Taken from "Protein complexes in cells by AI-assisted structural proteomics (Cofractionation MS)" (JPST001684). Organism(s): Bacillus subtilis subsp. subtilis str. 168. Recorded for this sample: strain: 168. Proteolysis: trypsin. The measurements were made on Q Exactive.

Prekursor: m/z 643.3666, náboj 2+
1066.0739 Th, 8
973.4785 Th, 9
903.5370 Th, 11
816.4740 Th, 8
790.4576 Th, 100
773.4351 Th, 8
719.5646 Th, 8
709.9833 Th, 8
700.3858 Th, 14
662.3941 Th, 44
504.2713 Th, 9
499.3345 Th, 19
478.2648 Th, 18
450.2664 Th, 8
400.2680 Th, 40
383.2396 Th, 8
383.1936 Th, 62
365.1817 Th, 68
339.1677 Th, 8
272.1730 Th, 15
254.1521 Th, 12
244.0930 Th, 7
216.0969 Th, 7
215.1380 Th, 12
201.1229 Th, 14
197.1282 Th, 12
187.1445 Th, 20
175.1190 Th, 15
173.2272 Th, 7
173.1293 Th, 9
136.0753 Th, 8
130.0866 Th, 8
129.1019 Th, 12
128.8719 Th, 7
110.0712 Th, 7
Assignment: [Gln->pyro-Glu]-QGITIQYVPRK (near certain, 99%)
Monoisotopic mass: 1284.7190 Da
Precursor error: -0.3 ppm
Explained intensity: 73%
Bond coverage: 5 of 10
Protein: Putative TrmH family tRNA/rRNA methyltransferase YacO (yacO, Q06753)
Position in protein: 48-58
Measured neutral mass: 1284.719 Da
Order taken from the database: Q1-T4, P9-K11
Matched peaks:
1066.0739 Th, 8 = n/a
973.4785 Th, 9 = n/a
903.5370 Th, 11 = y7
816.4740 Th, 8 = n/a
790.4576 Th, 100 = y6
773.4351 Th, 8 = y6-NH3
719.5646 Th, 8 = n/a
709.9833 Th, 8 = n/a
700.3858 Th, 14 = n/a
662.3941 Th, 44 = y5
504.2713 Th, 9 = n/a
499.3345 Th, 19 = y4
478.2648 Th, 18 = b5-H2O
450.2664 Th, 8 = n/a
400.2680 Th, 40 = y3
383.2396 Th, 8 = y3-NH3
383.1936 Th, 62 = b4
365.1817 Th, 68 = b4-H2O
339.1677 Th, 8 = n/a
272.1730 Th, 15 = n/a
254.1521 Th, 12 = a3
244.0930 Th, 7 = n/a
216.0969 Th, 7 = n/a
215.1380 Th, 12 = int IT
201.1229 Th, 14 = n/a
197.1282 Th, 12 = int VP
187.1445 Th, 20 = int IT-CO
175.1190 Th, 15 = n/a
173.2272 Th, 7 = n/a
173.1293 Th, 9 = n/a
136.0753 Th, 8 = immonium Y
130.0866 Th, 8 = y1-NH3
129.1019 Th, 12 = y1-H2O
128.8719 Th, 7 = n/a
110.0712 Th, 7 = n/a